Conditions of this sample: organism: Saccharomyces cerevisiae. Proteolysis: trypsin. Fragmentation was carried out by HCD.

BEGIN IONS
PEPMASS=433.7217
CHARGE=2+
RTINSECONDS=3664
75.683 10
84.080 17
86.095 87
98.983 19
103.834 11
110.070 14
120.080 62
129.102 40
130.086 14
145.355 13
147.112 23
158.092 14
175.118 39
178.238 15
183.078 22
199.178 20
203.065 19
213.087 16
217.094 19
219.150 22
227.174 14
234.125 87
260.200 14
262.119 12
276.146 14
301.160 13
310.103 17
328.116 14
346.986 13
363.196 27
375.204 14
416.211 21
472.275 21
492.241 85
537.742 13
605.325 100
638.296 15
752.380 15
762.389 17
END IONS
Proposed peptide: NFIETSR
Estimated probability: 0.98
Mods: none
Monoisotopic mass: 865.4294 Da
Error: -0.6 ppm
Bonds covered: 5 of 6
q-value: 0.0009
Order not shown by the fragments: T5-S6
Annotation:
605.33 y5
234.13 a2
86.10 imm L/I
492.24 y4
120.08 imm F
175.12 y1
363.20 y3
752.38 y6
158.09 y1-NH3
375.20 b3
262.12 b2